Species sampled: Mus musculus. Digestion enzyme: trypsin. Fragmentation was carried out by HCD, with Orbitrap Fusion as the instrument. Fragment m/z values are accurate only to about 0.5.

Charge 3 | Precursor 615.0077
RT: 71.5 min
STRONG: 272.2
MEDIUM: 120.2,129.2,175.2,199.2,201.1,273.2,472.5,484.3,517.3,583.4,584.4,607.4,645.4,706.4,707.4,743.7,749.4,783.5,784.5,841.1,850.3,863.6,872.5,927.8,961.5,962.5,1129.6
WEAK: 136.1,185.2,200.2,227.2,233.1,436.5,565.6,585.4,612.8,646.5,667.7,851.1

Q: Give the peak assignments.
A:
mz,ion
175.2,y1
233.1,b2-H2O
272.2,y2
472.5,b9-H2O²⁺
484.3,y4
565.6,b11-H2O²⁺
583.4,y5
607.4,b5
706.4,b6
707.4,b6 13C
783.5,y7
784.5,y7 13C
872.5,b8-H2O
961.5,b9
962.5,b9 13C
1129.6,b11-H2O

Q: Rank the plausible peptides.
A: {"HLQLDVPSAVSLVPDPR": 0.99}